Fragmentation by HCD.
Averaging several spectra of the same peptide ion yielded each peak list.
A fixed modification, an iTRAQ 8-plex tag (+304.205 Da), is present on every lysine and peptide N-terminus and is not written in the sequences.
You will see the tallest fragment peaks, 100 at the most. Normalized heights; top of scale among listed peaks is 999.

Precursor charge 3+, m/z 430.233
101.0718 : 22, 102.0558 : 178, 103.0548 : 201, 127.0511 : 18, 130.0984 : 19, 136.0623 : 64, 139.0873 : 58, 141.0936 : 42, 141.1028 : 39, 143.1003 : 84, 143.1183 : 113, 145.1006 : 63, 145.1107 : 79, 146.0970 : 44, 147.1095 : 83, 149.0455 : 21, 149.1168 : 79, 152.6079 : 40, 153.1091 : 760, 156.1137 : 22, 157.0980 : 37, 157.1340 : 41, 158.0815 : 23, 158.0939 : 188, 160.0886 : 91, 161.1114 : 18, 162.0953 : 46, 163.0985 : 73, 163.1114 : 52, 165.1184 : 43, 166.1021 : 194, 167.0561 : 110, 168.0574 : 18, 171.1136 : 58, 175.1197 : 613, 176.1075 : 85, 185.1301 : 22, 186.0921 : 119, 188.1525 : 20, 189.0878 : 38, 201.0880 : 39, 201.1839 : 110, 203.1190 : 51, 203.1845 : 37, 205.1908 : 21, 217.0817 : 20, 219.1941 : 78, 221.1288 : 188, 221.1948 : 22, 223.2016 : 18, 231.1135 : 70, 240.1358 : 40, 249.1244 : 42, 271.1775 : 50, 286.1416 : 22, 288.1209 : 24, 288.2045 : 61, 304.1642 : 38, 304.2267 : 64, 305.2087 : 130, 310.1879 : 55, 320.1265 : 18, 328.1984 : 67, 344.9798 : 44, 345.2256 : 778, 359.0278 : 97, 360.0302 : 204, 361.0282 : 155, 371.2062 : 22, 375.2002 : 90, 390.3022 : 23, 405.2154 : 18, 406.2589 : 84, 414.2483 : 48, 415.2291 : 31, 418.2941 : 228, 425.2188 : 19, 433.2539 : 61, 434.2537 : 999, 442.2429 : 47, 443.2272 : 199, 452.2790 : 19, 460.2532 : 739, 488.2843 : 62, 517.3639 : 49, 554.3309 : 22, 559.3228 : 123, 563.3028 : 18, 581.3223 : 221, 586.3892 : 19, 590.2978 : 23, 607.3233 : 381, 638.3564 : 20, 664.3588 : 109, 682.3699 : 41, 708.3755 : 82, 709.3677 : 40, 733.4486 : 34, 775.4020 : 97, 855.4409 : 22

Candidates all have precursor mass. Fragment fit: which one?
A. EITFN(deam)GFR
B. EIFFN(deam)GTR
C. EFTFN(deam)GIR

EFTFN(deam)GIR, choice C. Matched b and y fragment ions: 3 for A, 3 for B and 11 for C.

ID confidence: confident
Peaks accounted for: 175.12 [y1], 288.20 [y2], 345.23 [y3], 460.25 [y4], 607.32 [y5], 304.16 [y5²⁺], 708.38 [y6], 855.44 [y7], 434.25 [b1], 581.32 [b2], 682.37 [b3], 158.09 [y1-NH3], 271.18 [y2-NH3], 328.20 [y3-NH3], 442.24 [y4-H2O], 443.23 [y4-NH3], 590.30 [y5-NH3], 664.36 [b3-H2O], 406.26 [a1], 143.12 [internal GI-CO], 171.11 [internal GI], 221.13 [internal FT-CO], 231.11 [internal FT-H2O], 249.12 [internal FT], 286.14 [internal N(deam)GI], 320.13 [internal FN(deam)G], 102.06 [immonium E], 305.21 [tag ion], 709.37 [y6 13C]